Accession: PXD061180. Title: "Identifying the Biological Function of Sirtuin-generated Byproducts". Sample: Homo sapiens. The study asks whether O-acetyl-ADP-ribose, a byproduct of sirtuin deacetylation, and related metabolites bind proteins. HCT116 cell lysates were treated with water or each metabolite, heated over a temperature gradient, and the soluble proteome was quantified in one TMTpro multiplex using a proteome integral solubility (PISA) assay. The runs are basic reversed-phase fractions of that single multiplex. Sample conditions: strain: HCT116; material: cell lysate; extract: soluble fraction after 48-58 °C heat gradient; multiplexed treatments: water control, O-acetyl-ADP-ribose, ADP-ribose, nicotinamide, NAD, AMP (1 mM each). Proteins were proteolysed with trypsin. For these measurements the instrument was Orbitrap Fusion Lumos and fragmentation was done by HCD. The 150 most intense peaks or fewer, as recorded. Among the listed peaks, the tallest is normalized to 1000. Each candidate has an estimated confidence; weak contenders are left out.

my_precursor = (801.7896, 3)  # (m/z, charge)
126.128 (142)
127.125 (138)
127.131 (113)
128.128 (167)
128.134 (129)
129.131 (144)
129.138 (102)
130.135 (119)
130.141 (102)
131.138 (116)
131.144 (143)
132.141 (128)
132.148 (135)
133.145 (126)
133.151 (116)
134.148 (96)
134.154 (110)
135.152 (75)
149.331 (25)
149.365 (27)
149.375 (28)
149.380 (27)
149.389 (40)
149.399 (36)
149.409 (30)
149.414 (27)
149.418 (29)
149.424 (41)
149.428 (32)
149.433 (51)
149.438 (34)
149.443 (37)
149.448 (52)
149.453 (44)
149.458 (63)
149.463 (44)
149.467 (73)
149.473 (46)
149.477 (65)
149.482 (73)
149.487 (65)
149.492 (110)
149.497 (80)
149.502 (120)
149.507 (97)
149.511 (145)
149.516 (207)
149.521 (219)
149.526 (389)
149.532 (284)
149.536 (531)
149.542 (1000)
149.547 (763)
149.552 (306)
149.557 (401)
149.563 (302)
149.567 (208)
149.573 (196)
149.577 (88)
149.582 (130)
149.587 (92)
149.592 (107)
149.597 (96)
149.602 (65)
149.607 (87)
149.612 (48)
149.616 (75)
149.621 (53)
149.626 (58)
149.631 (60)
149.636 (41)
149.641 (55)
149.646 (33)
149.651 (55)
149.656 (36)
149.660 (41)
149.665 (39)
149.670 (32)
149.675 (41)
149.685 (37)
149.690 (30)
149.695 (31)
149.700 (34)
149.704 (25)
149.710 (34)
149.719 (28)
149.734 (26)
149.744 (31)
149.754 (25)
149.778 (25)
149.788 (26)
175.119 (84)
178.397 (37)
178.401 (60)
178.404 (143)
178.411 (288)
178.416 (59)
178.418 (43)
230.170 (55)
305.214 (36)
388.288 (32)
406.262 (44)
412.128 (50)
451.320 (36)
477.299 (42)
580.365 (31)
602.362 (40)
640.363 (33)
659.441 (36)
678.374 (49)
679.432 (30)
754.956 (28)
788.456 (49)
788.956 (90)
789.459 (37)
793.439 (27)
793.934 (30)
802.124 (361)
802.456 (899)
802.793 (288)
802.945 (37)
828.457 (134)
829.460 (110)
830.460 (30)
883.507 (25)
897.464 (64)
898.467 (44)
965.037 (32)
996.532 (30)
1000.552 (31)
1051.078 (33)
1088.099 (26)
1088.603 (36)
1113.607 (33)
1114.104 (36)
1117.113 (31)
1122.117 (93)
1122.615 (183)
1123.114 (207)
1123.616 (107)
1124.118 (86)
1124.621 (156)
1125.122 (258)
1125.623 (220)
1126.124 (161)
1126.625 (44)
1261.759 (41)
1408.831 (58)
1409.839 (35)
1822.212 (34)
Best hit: (tmtpro)-TAYQEVFK(tmtpro)PENISLR (prob. 90%)
Molecular formula: C97[13C]14H177N23[15N]4O31; Monoisotopic mass: 2402.3455 Da; Intensity explained: 20%; Protein: Nonsense-mediated mRNA decay factor SMG5 (SMG5, Q9UPR3); Residues: 42-56
Matched peaks: reporter ion 126.128, reporter ion 127.125, reporter ion 127.131, reporter ion 128.128, reporter ion 128.134, reporter ion 129.131, reporter ion 129.138, reporter ion 130.135, reporter ion 130.141, reporter ion 131.138, reporter ion 131.144, reporter ion 132.141, reporter ion 132.148, reporter ion 133.145, reporter ion 133.151, reporter ion 134.148, reporter ion 134.154, reporter ion 135.152, y1 175.119, intact tag 305.214, b1 406.262, b2 477.299, y5 602.362, b3 640.363, b8(2+) 788.456, b8(2+) 13C 788.956, b8(2+) 13C2 789.459, y7 828.457, y7 13C 829.460, y7 13C2 830.460, b5 897.464, b5 13C 898.467, b6 996.532